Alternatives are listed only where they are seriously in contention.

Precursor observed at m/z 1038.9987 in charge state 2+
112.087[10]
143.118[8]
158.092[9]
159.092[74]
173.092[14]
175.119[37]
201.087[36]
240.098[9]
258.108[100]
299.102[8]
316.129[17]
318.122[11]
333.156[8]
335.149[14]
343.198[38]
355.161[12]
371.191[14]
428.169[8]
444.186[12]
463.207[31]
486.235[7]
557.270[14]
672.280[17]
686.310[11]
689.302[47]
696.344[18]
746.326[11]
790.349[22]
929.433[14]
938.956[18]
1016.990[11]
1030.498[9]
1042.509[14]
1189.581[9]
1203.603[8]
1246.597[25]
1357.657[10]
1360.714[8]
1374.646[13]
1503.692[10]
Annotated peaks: 175.119: y1, 335.149: y2, 463.207: y3, 689.302: y5, 790.349: y6, 696.344: y11(2+), 938.956: y15(2+), 201.087: b2, 258.108: b3, 371.191: b4, 557.270: b5, 686.310: b6, 158.092: y1-NH3, 318.122: y2-NH3, 672.280: y5-NH3, 1042.509: y8-NH3, 1189.581: y9-NH3, 1246.597: y10-NH3, 1374.646: y11-NH3, 1503.692: y12-NH3, 240.098: b3-H2O, 173.092: a2, 343.198: a4, 316.129: WE internal, 333.156: QGF internal, 355.161: PEQ internal, 444.186: WEQ internal, 486.235: EGLW internal, 112.087: immonium R-NH3, 159.092: immonium W
Putative peptide: AEGLWEQGFLRTPEQC[Carbamidomethyl]R [near certain, 99%]
PTMs: carbamidomethylation on C16; Calculated mass: 2075.9847 Da; Precursor mass error: -0.9 ppm; Matched intensity: 88%; Cleavages seen: 10 of 16

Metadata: Recorded for this sample: run type: standard. Frag. method: HCD. The sample consists of synthetic peptides.